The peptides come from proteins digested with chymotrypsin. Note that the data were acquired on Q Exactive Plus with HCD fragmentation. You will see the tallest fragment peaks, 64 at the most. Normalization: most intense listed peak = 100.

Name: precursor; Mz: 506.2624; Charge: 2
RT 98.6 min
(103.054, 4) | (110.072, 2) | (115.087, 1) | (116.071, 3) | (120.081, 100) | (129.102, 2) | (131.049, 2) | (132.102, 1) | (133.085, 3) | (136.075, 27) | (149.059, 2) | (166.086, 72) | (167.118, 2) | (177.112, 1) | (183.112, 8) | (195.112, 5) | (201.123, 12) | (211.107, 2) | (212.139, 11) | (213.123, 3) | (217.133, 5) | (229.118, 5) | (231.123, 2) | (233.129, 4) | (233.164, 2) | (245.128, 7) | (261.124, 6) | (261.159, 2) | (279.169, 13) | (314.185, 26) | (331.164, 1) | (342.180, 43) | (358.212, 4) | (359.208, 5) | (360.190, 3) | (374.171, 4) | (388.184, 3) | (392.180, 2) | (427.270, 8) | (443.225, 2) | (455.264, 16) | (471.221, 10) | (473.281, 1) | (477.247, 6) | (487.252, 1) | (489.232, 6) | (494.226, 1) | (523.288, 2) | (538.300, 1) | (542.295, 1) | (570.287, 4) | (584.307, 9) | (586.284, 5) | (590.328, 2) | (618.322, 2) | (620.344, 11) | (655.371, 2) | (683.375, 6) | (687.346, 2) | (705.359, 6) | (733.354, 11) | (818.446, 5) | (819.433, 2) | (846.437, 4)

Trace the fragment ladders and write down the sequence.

The precursor's neutral mass is 1010.510 Da, given m/z 506.2624 and charge 2+.

Stepping through the y ions from the C-terminus, beginning from water plus a proton (19.018):
y1 166.086: +147.068 = F
y2 279.169: +113.083 = L/I
y4 523.288: +244.119 = a gap consistent with F + P, or L/I + M
y5 620.344: +97.056 = P
MH+ exceeds the last y ion by 391.17, corresponding to an unresolved gap

In the b series, reading runs from the N-terminus and begins at a proton (1.007):
b2 229.118: +228.111 = a gap consistent with D + L/I, or E + V, or M + P
b3 392.180: +163.062 = Y
b4 489.232: +97.052 = P
b5 586.284: +97.052 = P
b6 733.354: +147.070 = F
b7 846.437: +113.083 = L/I
From: last b ion; to: whole peptide (MH+ - H2O); difference: 147.07 = F

The steps fix (228.111 Da)YPPFLF, where a mass stands for residues that they leave open. Read L as L or I.

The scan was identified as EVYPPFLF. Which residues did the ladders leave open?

- EV: calculated 228.111, observed 228.111
Peptide mass: 1010.511 Da (calculated).

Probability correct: 99%
Assignments: Imm-F = 120.081, Imm-Y = 136.075, y1 = 166.086, int(PP-CO) = 167.118, int(PP) = 195.112, a2 = 201.123, b2-H2O = 211.107, int(PF-CO) = 217.133, b2 = 229.118, int(YP-CO) = 233.129, int(PF) = 245.128, int(YP) = 261.124, y2-H2O = 261.159, y2 = 279.169, int(PPF) = 342.180, int(PFL) = 358.212, int(VYP) = 360.190, b3-H2O = 374.171, b3 = 392.180, int(PPFL) = 455.264, b4-H2O = 471.221, b4 = 489.232, y4 = 523.288, b5 = 586.284, y5 = 620.344, a6 = 705.359, b6 = 733.354, a7 = 818.446, b7 = 846.437